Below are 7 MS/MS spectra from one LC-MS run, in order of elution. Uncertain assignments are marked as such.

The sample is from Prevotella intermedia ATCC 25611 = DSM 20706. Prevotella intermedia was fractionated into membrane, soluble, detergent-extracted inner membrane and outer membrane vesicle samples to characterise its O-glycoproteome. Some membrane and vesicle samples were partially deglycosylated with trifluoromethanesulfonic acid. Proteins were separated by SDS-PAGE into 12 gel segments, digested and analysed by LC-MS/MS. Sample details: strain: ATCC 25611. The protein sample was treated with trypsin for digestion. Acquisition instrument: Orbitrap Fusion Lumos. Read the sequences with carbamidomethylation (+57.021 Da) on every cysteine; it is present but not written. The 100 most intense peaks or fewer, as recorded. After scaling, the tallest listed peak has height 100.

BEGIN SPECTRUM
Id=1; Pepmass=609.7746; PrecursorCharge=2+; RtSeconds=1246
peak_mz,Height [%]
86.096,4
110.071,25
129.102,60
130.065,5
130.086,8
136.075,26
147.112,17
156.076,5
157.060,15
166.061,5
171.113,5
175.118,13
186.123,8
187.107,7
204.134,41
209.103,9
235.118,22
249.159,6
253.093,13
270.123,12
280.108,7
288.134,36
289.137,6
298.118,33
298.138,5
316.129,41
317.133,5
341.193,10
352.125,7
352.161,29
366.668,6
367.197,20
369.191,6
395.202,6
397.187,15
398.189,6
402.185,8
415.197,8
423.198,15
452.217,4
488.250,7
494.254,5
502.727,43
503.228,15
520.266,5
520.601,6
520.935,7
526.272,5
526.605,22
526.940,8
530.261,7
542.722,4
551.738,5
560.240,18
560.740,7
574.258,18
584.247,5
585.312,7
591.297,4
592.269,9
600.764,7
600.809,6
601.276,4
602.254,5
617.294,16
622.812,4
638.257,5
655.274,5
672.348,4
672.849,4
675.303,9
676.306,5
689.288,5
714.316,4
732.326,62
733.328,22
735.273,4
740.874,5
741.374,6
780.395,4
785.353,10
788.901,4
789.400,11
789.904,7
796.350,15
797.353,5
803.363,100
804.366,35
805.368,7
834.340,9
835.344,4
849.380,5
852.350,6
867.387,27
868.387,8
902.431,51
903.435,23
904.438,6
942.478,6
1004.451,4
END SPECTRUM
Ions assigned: no ion series assigned
Proposed sequence: no reliable match

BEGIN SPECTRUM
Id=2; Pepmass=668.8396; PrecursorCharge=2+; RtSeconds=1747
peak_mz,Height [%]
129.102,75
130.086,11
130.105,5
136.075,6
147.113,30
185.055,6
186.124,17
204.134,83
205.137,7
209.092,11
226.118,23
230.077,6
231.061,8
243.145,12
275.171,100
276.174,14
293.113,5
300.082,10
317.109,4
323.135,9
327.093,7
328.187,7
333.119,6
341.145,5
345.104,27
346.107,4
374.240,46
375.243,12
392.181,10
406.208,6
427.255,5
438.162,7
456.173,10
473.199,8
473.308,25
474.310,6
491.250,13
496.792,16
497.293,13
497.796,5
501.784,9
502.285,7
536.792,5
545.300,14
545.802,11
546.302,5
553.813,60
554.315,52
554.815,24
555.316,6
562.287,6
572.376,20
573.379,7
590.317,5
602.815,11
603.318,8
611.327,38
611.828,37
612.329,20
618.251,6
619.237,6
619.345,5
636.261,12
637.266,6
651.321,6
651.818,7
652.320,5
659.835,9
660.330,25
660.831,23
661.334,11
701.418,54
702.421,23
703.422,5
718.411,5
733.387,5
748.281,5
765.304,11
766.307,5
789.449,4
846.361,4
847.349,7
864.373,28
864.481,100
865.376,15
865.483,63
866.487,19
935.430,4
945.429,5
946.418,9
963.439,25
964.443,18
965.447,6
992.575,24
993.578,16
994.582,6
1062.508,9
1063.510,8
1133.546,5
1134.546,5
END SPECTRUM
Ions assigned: 147.11 -> y1 | 204.13 -> y2 | 275.17 -> y3 | 374.24 -> y4 | 473.31 -> y5 | 572.38 -> y6 | 701.42 -> y7 | 864.48 -> y8 | 992.58 -> y9 | 496.79 -> y9++ | 553.81 -> y10++ | 611.33 -> y11++ | 231.06 -> b2 | 345.10 -> b3 | 473.20 -> b4 | 636.26 -> b5 | 765.30 -> b6 | 864.37 -> b7 | 963.44 -> b8 | 1062.51 -> b9 | 1133.55 -> b10 | 129.10 -> y1-H2O | 130.09 -> y1-NH3 | 186.12 -> y2-H2O | 545.30 -> y10-NH3++ | 602.82 -> y11-NH3++ | 327.09 -> b3-H2O | 456.17 -> b4-NH3 | 618.25 -> b5-H2O | 619.24 -> b5-NH3 | 748.28 -> b6-NH3 | 846.36 -> b7-H2O | 847.35 -> b7-NH3 | 945.43 -> b8-H2O | 946.42 -> b8-NH3 | 317.11 -> a3 | 659.84 -> precursor-H2O++ | 660.33 -> precursor-NH3++ | 230.08 -> N(deam)N internal | 243.15 -> NK internal | 293.11 -> YE internal | 328.19 -> EVV internal | 392.18 -> YEV internal | 406.21 -> NKY internal | 427.26 -> EVVV internal | 491.25 -> YEVV internal | 136.08 -> imm. Y | 130.11 -> y1-H2O M+1 | 205.14 -> y2 M+1 | 276.17 -> y3 M+1 | 346.11 -> b3 M+1 | 375.24 -> y4 M+1 | 474.31 -> y5 M+1 | 497.29 -> y9++ M+1 | 497.80 -> y9++ M+2 | 545.80 -> y10-NH3++ M+1 | 546.30 -> y10-NH3++ M+2 | 554.32 -> y10++ M+1 | 554.82 -> y10++ M+2 | 555.32 -> y10++ M+3 | 573.38 -> y6 M+1 | 603.32 -> y11-NH3++ M+1 | 611.83 -> y11++ M+1 | 612.33 -> y11++ M+2 | 637.27 -> b5 M+1 | 660.83 -> precursor-NH3++ M+1 | 661.33 -> precursor-NH3++ M+2 | 702.42 -> y7 M+1 | 703.42 -> y7 M+2 | 766.31 -> b6 M+1 | 865.38 -> b7 M+1 | 865.48 -> y8 M+1 | 866.49 -> y8 M+2 | 964.44 -> b8 M+1 | 965.45 -> b8 M+2 | 993.58 -> y9 M+1 | 994.58 -> y9 M+2 | 1063.51 -> b9 M+1 | 1134.55 -> b10 M+1
Proposed sequence: DN(deam)NKYEVVVAGK
Confidence in the match: confident
Precursor error: -1.8 ppm

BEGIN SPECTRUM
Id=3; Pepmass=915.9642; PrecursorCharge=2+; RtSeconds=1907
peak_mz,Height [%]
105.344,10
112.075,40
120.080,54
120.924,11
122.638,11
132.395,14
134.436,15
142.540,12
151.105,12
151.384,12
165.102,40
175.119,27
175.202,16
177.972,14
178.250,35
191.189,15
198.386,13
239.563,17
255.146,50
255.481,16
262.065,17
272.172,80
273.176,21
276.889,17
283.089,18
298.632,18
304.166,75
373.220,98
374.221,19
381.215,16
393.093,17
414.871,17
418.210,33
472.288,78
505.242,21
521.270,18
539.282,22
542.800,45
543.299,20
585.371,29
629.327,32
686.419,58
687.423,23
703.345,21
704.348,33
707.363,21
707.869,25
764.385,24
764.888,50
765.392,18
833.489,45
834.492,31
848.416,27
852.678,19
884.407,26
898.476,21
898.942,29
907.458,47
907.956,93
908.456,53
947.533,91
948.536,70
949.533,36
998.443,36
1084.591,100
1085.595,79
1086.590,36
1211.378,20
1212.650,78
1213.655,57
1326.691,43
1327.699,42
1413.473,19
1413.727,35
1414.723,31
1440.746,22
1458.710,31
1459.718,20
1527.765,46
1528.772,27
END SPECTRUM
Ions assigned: 175.12 -> y1 | 272.17 -> y2 | 373.22 -> y3 | 472.29 -> y4 | 585.37 -> y5 | 686.42 -> y6 | 833.49 -> y7 | 947.53 -> y8 | 1084.59 -> y9 | 542.80 -> y9++ | 1212.65 -> y11 | 1326.69 -> y12 | 1413.73 -> y13 | 707.36 -> y13++ | 1527.77 -> y14 | 764.39 -> y14++ | 304.17 -> b2 | 418.21 -> b3 | 505.24 -> b4 | 884.41 -> b8 | 998.44 -> b9 | 1458.71 -> b13 | 255.15 -> y2-NH3 | 907.46 -> precursor-NH3++ | 120.08 -> imm. F | 273.18 -> y2 M+1 | 374.22 -> y3 M+1 | 543.30 -> y9++ M+1 | 687.42 -> y6 M+1 | 707.87 -> y13++ M+1 | 834.49 -> y7 M+1 | 907.96 -> precursor-NH3++ M+1 | 908.46 -> precursor-NH3++ M+2 | 948.54 -> y8 M+1 | 949.53 -> y8 M+2 | 1085.60 -> y9 M+1 | 1086.59 -> y9 M+2 | 1213.66 -> y11 M+1 | 1327.70 -> y12 M+1 | 1414.72 -> y13 M+1 | 1459.72 -> b13 M+1 | 1528.77 -> y14 M+1
Proposed sequence: FK(fo)NSNGAHNFTIVTPR
Confidence in the match: leaning
Lower-ranked matches: (fo)-FKNSNGAHNFTIVTPR - doubtful
Localization is not certain.

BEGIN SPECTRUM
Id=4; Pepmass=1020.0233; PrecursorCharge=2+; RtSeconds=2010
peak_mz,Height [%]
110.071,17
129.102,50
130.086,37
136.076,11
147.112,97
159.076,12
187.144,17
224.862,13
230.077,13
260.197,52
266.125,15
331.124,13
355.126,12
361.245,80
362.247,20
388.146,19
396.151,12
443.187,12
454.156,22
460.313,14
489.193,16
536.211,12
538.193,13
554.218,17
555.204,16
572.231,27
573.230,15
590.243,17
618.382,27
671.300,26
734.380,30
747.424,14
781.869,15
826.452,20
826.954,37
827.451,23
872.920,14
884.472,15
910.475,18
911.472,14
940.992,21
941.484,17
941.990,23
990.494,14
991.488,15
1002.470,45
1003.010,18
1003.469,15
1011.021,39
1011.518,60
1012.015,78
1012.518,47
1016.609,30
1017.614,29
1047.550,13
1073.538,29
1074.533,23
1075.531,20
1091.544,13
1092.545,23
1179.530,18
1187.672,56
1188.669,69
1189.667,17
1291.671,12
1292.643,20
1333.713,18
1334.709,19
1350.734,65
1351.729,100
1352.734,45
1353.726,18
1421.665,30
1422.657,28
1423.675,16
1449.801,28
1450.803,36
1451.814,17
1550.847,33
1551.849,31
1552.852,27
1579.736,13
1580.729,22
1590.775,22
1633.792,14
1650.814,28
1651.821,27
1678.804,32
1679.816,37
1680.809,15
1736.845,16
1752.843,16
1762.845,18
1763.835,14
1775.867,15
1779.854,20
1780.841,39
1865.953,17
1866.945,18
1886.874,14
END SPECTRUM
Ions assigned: 147.11 -> y1 | 260.20 -> y2 | 361.25 -> y3 | 460.31 -> y4 | 618.38 -> y6 | 747.42 -> y7 | 1016.61 -> y9 | 1187.67 -> y11 | 1350.73 -> y12 | 1449.80 -> y13 | 1550.85 -> y14 | 826.45 -> y15++ | 940.99 -> y17++ | 159.08 -> b2 | 388.15 -> b4 | 489.19 -> b5 | 590.24 -> b6 | 1179.53 -> b11 | 1421.67 -> b13 | 1579.74 -> b15 | 1678.80 -> b16 | 1779.85 -> b17 | 129.10 -> y1-H2O | 130.09 -> y1-NH3 | 1333.71 -> y12-NH3 | 572.23 -> b6-H2O | 671.30 -> b7-H2O | 1650.81 -> a16 | 1011.02 -> precursor-H2O++ | 1011.52 -> precursor-NH3++ | 230.08 -> NN(deam) internal | 331.12 -> TNN(deam) internal | 136.08 -> imm. Y | 362.25 -> y3 M+1 | 573.23 -> b6-H2O M+1 | 826.95 -> y15++ M+1 | 827.45 -> y15++ M+2 | 1012.02 -> precursor-NH3++ M+1 | 1012.52 -> precursor-NH3++ M+2 | 1017.61 -> y9 M+1 | 1188.67 -> y11 M+1 | 1189.67 -> y11 M+2 | 1334.71 -> y12-NH3 M+1 | 1351.73 -> y12 M+1 | 1352.73 -> y12 M+2 | 1422.66 -> b13 M+1 | 1450.80 -> y13 M+1 | 1451.81 -> y13 M+2 | 1551.85 -> y14 M+1 | 1552.85 -> y14 M+2 | 1580.73 -> b15 M+1 | 1651.82 -> a16 M+1 | 1679.82 -> b16 M+1 | 1680.81 -> b16 M+2
Proposed sequence: GTNN(deam)TTVYGNRIEGTVTIK
Confidence in the match: tentative
Lower-ranked matches: GTN(deam)NTTVYGNRIEGTVTIK - doubtful
Localization is not certain.

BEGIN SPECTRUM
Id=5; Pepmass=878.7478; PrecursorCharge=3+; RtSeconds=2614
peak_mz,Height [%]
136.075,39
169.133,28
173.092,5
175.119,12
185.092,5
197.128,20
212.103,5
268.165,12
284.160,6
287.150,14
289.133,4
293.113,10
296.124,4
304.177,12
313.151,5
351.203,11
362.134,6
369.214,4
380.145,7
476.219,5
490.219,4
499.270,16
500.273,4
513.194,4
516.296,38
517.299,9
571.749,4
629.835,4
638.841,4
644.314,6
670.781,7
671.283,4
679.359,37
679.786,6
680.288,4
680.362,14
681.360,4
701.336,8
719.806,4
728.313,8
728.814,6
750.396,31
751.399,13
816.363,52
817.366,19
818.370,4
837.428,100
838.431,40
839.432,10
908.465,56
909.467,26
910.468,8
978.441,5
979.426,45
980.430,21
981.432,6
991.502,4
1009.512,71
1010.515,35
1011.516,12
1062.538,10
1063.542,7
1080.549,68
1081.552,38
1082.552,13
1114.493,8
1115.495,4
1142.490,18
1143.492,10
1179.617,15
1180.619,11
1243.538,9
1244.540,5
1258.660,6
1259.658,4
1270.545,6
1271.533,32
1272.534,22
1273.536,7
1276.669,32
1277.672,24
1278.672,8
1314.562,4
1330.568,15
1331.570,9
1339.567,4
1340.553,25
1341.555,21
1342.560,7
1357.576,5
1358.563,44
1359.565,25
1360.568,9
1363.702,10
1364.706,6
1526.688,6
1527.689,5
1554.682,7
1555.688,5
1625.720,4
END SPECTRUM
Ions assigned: 175.12 -> y1 | 516.30 -> y4 | 679.36 -> y5 | 750.40 -> y6 | 837.43 -> y7 | 908.47 -> y8 | 1009.51 -> y9 | 1080.55 -> y10 | 1179.62 -> y11 | 1276.67 -> y12 | 638.84 -> y12++ | 1363.70 -> y13 | 304.18 -> b2 | 644.31 -> b5 | 701.34 -> b6 | 816.36 -> b7 | 979.43 -> b8 | 490.22 -> b8++ | 1142.49 -> b9 | 571.75 -> b9++ | 1271.53 -> b10 | 1358.56 -> b11 | 679.79 -> b11++ | 728.31 -> b12++ | 1554.68 -> b13 | 1625.72 -> b14 | 978.44 -> b18++ | 289.13 -> y2-NH3 | 499.27 -> y4-NH3 | 991.50 -> y9-H2O | 1062.54 -> y10-H2O | 1258.66 -> y12-H2O | 629.84 -> y12-H2O++ | 287.15 -> b2-NH3 | 1340.55 -> b11-H2O | 670.78 -> b11-H2O++ | 1114.49 -> a9 | 1243.54 -> a10 | 1330.57 -> a11 | 1526.69 -> a13 | 169.13 -> PV-CO internal | 173.09 -> AT internal | 185.09 -> SP internal | 197.13 -> PV internal | 212.10 -> PN internal | 268.17 -> PVA internal | 284.16 -> SPV internal | 293.11 -> YE internal | 362.13 -> YES-H2O internal | 369.21 -> PVAT internal | 380.15 -> YES internal | 513.19 -> PNEGN(deam) internal | 136.08 -> imm. Y | 500.27 -> y4-NH3 M+1 | 517.30 -> y4 M+1 | 671.28 -> b11-H2O++ M+1 | 680.29 -> b11++ M+1 | 680.36 -> y5 M+1 | 681.36 -> y5 M+2 | 728.81 -> b12++ M+1 | 751.40 -> y6 M+1 | 817.37 -> b7 M+1 | 818.37 -> b7 M+2 | 838.43 -> y7 M+1 | 839.43 -> y7 M+2 | 909.47 -> y8 M+1 | 910.47 -> y8 M+2 | 980.43 -> b8 M+1 | 981.43 -> b8 M+2 | 1010.52 -> y9 M+1 | 1011.52 -> y9 M+2 | 1063.54 -> y10-H2O M+1 | 1081.55 -> y10 M+1 | 1082.55 -> y10 M+2 | 1115.50 -> a9 M+1 | 1143.49 -> b9 M+1 | 1180.62 -> y11 M+1 | 1244.54 -> a10 M+1 | 1259.66 -> y12-H2O M+1 | 1272.53 -> b10 M+1 | 1273.54 -> b10 M+2 | 1277.67 -> y12 M+1 | 1278.67 -> y12 M+2 | 1331.57 -> a11 M+1 | 1341.56 -> b11-H2O M+1 | 1342.56 -> b11-H2O M+2 | 1359.57 -> b11 M+1 | 1360.57 -> b11 M+2 | 1364.71 -> y13 M+1 | 1527.69 -> a13 M+1 | 1555.69 -> b13 M+1
Proposed sequence: FRPNEGN(deam)YYESPVATASAYPLMR
Confidence in the match: confident
Precursor error: -0.2 ppm; From protein: RagB/SusD family nutrient uptake outer membrane protein (CUB97_06185, A0A2M8M9H4); Taxon: Prevotella intermedia

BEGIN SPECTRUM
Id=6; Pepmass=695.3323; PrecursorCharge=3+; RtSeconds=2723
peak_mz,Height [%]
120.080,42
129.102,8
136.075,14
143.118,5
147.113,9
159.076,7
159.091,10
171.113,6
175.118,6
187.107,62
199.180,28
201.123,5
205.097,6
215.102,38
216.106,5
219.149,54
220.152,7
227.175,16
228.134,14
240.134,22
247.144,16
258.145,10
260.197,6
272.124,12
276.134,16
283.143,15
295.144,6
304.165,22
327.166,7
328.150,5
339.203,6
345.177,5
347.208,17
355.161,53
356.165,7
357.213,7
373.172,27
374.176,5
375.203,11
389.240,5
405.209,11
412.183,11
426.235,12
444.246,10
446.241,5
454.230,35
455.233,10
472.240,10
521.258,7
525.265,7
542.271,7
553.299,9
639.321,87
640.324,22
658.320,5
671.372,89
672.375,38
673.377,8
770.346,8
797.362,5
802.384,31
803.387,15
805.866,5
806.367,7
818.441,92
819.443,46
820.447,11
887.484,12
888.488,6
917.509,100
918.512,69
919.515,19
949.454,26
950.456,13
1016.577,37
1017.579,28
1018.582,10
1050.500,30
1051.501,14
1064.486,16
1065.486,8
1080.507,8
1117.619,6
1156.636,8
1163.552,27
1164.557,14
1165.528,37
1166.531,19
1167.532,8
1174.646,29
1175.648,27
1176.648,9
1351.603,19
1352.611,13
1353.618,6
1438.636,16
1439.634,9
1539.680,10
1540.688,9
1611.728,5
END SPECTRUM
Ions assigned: 175.12 -> y1 | 405.21 -> y3 | 542.27 -> y4 | 639.32 -> y5 | 802.38 -> y6 | 949.45 -> y7 | 1050.50 -> y8 | 1165.53 -> y9 | 1351.60 -> y10 | 1438.64 -> y11 | 1539.68 -> y12 | 770.35 -> y12++ | 805.87 -> y13++ | 247.14 -> b2 | 304.17 -> b3 | 375.20 -> b4 | 219.15 -> a2 | 347.21 -> a4 | 228.13 -> GAV internal | 276.13 -> FGA internal | 412.18 -> TFY internal | 120.08 -> imm. F | 136.08 -> imm. Y | 159.09 -> imm. W | 220.15 -> a2 M+1 | 640.32 -> y5 M+1 | 803.39 -> y6 M+1 | 806.37 -> y13++ M+1 | 950.46 -> y7 M+1 | 1051.50 -> y8 M+1 | 1166.53 -> y9 M+1 | 1167.53 -> y9 M+2 | 1352.61 -> y10 M+1 | 1353.62 -> y10 M+2 | 1439.63 -> y11 M+1 | 1540.69 -> y12 M+1
Proposed sequence: VFGAVATSWDTFYPHSE(me)R
Confidence in the match: fairly confident
Precursor error: -2.3 ppm

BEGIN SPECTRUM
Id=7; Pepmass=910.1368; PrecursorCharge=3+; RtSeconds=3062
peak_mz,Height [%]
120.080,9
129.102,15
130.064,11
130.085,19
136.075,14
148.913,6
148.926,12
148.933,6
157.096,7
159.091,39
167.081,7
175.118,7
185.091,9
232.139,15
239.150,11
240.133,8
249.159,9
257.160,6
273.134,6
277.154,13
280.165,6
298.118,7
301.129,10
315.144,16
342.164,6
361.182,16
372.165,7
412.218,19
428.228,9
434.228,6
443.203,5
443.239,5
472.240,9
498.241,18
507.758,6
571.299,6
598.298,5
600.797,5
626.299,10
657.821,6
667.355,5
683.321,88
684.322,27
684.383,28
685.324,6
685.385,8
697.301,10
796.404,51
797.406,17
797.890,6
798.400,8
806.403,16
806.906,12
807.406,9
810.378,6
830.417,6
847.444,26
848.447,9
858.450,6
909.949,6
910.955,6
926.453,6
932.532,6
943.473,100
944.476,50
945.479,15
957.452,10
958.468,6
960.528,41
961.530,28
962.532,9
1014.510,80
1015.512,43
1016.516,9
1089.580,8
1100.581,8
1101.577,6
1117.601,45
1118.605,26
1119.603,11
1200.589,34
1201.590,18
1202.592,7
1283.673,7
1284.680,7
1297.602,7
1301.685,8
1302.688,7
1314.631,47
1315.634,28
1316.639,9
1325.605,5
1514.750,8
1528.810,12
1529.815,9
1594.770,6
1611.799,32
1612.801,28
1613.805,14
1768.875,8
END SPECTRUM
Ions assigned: no ion series assigned
Proposed sequence: none found